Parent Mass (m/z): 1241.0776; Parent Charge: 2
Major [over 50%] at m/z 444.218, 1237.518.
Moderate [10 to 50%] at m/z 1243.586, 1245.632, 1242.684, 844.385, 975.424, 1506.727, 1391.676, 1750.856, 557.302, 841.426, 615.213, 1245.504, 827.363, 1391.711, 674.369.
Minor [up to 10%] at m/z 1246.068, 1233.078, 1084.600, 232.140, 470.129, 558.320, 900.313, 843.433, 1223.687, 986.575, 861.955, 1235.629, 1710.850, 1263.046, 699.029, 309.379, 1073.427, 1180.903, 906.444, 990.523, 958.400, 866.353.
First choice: GNEMAEVLMDFPQLTM[Oxidation]TLPDGR
Match probability: 90%
Calculated mass: 2480.1386 Da; Backbone bonds with an ion: 9 of 21; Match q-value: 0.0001; Neutral mass: 2480.141 Da
Peak assignments: y4 (444.218); b11 (1237.518); b8 (844.385); b9 (975.424); y13 (1506.727); y15 (1750.856); y5 (557.302); b6-NH3 (615.213); b8-NH3 (827.363); y12 (1391.711); y2 (232.140); b10-NH3 (1073.427); y8 (906.444); b9-NH3 (958.400)

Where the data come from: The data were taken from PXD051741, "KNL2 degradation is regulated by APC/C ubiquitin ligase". Material from Arabidopsis thaliana was analysed. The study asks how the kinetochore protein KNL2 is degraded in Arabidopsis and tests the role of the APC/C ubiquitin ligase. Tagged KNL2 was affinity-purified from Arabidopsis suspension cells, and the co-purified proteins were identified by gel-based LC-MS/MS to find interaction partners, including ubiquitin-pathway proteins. Sample conditions: extract: IgG bead affinity purification, in-gel tryptic digest. The enzyme used for digestion was trypsin. Instrument used: maXis.